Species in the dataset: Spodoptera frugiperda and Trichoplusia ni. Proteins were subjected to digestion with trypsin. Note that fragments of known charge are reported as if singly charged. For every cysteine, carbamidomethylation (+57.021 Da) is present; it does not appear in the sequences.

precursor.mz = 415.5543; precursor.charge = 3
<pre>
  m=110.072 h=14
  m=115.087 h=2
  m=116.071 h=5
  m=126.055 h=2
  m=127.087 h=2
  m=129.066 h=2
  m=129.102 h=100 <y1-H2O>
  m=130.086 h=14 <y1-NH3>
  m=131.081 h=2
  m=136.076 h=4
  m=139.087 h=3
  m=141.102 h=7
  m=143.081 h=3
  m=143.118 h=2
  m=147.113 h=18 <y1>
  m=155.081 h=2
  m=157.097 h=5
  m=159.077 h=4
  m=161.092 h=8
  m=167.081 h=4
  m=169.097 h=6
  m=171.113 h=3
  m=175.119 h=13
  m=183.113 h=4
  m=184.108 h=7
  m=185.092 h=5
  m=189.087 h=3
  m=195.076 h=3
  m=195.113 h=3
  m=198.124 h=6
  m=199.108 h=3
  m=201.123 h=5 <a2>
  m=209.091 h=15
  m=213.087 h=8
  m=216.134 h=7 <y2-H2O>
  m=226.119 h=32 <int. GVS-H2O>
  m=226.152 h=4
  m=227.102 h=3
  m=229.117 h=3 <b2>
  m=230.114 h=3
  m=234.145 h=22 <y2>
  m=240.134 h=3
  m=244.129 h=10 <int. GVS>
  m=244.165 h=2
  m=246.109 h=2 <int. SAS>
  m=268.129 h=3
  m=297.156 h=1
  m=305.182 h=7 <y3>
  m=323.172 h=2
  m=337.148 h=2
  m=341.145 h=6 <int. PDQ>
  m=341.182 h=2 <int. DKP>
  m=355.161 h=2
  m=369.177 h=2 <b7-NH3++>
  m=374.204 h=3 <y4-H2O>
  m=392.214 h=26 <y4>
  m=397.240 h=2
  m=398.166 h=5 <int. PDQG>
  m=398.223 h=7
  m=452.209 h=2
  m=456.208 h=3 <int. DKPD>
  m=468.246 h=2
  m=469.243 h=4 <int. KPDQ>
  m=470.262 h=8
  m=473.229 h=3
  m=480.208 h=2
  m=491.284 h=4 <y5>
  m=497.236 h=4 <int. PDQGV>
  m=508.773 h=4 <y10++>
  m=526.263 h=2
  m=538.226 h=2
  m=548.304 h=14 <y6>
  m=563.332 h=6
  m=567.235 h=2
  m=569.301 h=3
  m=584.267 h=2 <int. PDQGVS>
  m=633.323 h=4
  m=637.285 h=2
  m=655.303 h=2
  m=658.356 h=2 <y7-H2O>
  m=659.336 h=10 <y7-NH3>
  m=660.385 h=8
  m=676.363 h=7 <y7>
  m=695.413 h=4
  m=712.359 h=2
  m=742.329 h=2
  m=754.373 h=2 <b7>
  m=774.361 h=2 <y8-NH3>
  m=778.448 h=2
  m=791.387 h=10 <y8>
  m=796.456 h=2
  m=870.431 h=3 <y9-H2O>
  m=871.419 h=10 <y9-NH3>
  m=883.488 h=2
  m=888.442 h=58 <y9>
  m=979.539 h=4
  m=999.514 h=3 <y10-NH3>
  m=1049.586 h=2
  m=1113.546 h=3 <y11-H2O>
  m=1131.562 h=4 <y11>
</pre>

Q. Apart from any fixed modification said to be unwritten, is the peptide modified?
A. Nope.

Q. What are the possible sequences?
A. IDKPDQGVSASK - 0.99